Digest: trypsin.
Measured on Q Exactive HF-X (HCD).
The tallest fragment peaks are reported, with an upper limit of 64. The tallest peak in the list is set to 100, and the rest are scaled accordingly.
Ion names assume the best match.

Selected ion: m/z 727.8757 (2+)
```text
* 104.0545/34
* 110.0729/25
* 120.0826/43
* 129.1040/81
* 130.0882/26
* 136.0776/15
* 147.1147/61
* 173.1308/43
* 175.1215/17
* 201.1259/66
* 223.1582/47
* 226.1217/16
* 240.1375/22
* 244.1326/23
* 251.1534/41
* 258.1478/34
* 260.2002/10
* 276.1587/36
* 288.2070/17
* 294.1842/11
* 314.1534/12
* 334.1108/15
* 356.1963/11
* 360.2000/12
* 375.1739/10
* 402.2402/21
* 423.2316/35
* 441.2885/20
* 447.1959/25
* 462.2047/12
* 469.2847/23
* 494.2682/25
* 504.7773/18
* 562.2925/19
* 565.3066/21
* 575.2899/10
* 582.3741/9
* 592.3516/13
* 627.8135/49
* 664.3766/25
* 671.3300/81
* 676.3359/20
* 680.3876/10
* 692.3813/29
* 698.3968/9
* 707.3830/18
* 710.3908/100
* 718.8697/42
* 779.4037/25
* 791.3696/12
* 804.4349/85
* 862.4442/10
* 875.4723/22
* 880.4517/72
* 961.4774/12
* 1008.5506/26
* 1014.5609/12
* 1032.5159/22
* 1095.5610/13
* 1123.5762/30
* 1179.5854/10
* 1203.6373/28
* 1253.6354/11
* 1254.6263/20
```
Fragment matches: 104.0545 imm M; 120.0826 imm F; 129.1040 y(1)-H2O; 130.0882 y(1)-NH3; 147.1147 y(1); 173.1308 a(2); 201.1259 b(2); 244.1326 int(DK); 258.1478 y(2)-H2O; 276.1587 y(2); 314.1534 b(3)-H2O; 334.1108 int(SMD); 375.1739 int(MDK); 423.2316 y(3); 447.1959 b(4); 462.2047 int(SMDK); 494.2682 y(4); 504.7773 y(9)^2; 562.2925 y(10)^2; 565.3066 y(5); 575.2899 b(5); 627.8135 y(11)^2; 664.3766 y(6); 671.3300 y(12)^2; 676.3359 b(6); 718.8697 precursor-H2O^2; 779.4037 y(7); 791.3696 b(7); 862.4442 y(8)-H2O; 880.4517 y(8); 961.4774 b(9); 1008.5506 y(9); 1032.5159 b(10); 1123.5762 y(10); 1179.5854 b(11); 1254.6263 y(11)
Best match: LSMDKTDVAAFEK
Reliability: near certain, 99%
Close rivals: none in contention
Formula: C63H103N15O22S | Theoretical neutral mass: 1453.7123 Da | Matched intensity: 62% | Observed mass: 1453.737 Da | Order taken from the database: none